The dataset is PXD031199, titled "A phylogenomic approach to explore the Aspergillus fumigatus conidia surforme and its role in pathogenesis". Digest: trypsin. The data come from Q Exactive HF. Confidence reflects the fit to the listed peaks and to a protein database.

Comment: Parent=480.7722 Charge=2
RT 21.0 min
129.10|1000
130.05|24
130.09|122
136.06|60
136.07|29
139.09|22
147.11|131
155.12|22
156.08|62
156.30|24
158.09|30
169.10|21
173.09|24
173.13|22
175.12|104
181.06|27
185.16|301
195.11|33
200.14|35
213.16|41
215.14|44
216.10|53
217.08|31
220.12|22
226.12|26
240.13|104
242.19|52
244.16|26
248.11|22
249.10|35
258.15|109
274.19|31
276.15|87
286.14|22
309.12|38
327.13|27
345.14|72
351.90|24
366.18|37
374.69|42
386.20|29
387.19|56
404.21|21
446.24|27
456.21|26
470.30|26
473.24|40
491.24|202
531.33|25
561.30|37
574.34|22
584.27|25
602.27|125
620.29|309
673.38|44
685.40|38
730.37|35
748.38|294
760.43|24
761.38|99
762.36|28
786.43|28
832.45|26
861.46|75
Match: VLKESQEK
P(correct): 99%
Elemental formula: C41H73N11O15
Monoisotopic mass: 959.5288 Da
Precursor mass error: +1.1 ppm
Bond coverage: 7 of 7
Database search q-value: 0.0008
Order taken from the database: none
Assignments: y1-H2O 129.10 | y1-NH3 130.09 | y1 147.11 | a2 185.16 | b2 213.16 | int. SQ 216.10 | int. ES 217.08 | int. LK 242.19 | y2-H2O 258.15 | y2 276.15 | int. ESQ-H2O 327.13 | int. ESQ 345.14 | y6-NH3 2+ 366.18 | y6 2+ 374.69 | y3-H2O 386.20 | y3-NH3 387.19 | y3 404.21 | b4 470.30 | y4-H2O 473.24 | y4 491.24 | y5-H2O 602.27 | y5 620.29 | b6 685.40 | y6-H2O 730.37 | y6 748.38 | y7 861.46